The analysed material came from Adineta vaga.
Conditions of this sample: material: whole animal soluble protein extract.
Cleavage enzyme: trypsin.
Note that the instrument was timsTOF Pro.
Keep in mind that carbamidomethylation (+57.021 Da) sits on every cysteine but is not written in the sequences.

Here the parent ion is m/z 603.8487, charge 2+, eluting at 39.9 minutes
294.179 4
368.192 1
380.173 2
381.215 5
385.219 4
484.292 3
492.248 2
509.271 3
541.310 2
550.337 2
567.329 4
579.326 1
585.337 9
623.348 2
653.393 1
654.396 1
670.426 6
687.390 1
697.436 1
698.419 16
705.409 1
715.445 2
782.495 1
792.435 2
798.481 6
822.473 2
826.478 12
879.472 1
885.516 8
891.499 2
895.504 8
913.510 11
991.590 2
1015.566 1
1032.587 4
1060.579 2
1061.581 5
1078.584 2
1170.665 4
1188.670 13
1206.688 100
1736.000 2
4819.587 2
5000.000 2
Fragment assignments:
- 294.179: y2
- 368.192: b3-NH3
- 381.215: y3
- 385.219: b3
- 484.292: b4
- 492.248: y4-NH3
- 509.271: y4
- 567.329: b5-H2O
- 585.337: b5
- 670.426: a6
- 698.419: b6
- 798.481: a7
- 822.473: y7
- 826.478: b7
- 885.516: a8
- 895.504: b8-H2O
- 913.510: b8
- 1032.587: a9
- 1060.579: b9
- 1206.688: prec
Call: RLDVTIQSFK (99%)
PTMs: none; Molecular formula: C54H91N15O16; Monoisotopic mass: 1205.6768 Da; Precursor error: +5.0 ppm; Intensity explained: 79%; Backbone bonds with an ion: 7 of 9; Residues the ladder does not order: R1-D3